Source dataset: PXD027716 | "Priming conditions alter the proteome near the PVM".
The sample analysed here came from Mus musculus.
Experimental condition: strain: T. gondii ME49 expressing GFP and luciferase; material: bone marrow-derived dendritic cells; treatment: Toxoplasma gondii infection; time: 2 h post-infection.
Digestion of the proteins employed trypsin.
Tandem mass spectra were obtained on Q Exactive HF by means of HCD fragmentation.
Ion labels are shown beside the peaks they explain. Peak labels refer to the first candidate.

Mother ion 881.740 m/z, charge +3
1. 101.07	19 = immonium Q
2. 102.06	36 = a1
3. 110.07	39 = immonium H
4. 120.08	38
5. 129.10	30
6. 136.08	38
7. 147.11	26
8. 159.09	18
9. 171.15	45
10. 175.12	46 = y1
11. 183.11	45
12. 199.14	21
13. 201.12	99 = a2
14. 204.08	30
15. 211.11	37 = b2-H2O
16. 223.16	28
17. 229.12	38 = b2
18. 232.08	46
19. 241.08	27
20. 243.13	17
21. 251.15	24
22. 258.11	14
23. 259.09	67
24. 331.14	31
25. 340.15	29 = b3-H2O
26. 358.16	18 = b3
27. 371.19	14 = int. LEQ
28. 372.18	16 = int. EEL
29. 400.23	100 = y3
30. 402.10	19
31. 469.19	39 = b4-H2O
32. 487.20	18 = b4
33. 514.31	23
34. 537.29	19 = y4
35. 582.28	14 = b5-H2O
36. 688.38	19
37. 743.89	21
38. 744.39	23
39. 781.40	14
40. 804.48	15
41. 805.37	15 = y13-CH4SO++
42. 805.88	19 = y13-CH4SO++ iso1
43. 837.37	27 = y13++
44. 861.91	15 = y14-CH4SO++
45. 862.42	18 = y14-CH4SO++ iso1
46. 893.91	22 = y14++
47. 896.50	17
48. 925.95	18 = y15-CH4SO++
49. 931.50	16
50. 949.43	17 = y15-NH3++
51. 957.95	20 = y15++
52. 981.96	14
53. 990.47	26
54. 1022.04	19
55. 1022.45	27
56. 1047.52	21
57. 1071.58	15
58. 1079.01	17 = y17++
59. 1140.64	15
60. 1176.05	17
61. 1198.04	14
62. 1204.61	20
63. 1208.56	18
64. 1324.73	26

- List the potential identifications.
  1) EVEELEQLTQQLM[Oxidation]QDM[Oxidation]EHPQR (0.99)

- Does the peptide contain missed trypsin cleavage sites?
  The peptide contains none.

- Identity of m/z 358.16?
  That's b3 at m/z 358.16, in other words the first 3 residues (EVE), charge 1+.